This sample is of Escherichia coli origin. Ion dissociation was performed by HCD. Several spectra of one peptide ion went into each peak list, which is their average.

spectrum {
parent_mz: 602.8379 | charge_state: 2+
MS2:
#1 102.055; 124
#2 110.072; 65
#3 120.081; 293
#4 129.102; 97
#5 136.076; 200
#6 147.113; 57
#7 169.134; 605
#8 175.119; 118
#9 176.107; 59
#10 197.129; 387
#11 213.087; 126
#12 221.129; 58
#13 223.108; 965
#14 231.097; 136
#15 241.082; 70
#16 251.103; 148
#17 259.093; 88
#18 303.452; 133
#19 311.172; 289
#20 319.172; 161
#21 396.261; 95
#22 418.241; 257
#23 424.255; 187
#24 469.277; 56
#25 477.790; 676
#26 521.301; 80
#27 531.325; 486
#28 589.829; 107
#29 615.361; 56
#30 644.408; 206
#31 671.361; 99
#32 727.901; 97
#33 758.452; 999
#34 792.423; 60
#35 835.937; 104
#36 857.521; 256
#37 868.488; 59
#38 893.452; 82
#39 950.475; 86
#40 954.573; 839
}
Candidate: SYPVNIIVGSR
Match probability: 0.99
Theoretical neutral mass: 1203.6612 Da
Backbone bonds with an ion: 8 of 10
Ion assignments: 758.452: y7+; 223.108: a2+; 954.573: y9+; 477.790: y9++; 169.134: PV-CO internal; 531.325: y5+; 197.129: PV internal; 311.172: PVN internal; 418.241: y4+; 857.521: y8+; 644.408: y6+; 136.076: imm Y; 424.255: PVNI internal; 319.172: y3+; 251.103: b2+; 175.119: y1+; 868.488: b8-H2O+; 469.277: y9-NH3++